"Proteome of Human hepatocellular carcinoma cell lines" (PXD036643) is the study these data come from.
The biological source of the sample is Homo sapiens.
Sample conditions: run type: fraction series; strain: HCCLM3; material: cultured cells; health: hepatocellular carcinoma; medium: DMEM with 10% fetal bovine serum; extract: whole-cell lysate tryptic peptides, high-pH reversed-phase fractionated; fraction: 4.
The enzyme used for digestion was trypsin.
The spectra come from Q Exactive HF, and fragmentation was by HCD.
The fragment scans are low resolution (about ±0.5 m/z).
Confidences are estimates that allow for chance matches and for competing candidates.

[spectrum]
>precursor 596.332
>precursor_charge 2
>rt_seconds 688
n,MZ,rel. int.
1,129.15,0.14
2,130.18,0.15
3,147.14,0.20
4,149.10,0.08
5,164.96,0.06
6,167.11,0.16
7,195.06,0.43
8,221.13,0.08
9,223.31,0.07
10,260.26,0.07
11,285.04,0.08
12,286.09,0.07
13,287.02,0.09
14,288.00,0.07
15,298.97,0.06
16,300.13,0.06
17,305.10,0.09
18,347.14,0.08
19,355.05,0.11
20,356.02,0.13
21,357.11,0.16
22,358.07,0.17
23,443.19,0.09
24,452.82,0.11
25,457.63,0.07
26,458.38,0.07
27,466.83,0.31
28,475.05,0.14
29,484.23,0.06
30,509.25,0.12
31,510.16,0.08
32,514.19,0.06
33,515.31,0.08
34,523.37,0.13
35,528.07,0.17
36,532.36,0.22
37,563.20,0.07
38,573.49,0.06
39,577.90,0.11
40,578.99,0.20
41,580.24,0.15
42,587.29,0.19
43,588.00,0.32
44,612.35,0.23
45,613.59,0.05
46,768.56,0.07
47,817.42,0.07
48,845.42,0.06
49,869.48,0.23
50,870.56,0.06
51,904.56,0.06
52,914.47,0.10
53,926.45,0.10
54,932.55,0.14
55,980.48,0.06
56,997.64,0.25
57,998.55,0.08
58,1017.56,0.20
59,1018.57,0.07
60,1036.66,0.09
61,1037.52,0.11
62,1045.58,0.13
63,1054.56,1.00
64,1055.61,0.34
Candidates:
- HGQTRPPASLK (firm, 99%)
Molecular formula: C51H86N18O15; Theoretical neutral mass: 1190.6520 Da; Share of listed intensity explained: 61%; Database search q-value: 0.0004; Protein match: Protein ECT2 (ECT2, Q9H8V3); Organism: Homo sapiens; Order taken from the database: P7-A8
Assignments:
- 129.15: y1-H2O
- 147.14: y1
- 167.11: a2
- 195.06: b2
- 260.26: y2
- 305.10: b3-H2O
- 347.14: y3
- 466.83: b9++
- 515.31: y5
- 523.37: b10++
- 528.07: y10++
- 563.20: b5-NH3
- 580.24: b5
- 587.29: p-H2O++
- 612.35: y6
- 768.56: y7
- 817.42: a8
- 845.42: b8
- 869.48: y8
- 870.56: y8 13C
- 914.47: b9-H2O
- 932.55: b9
- 980.48: y9-NH3
- 997.64: y9
- 998.55: y9 13C
- 1017.56: a10
- 1037.52: y10-NH3
- 1045.58: b10
- 1054.56: y10
- 1055.61: y10 13C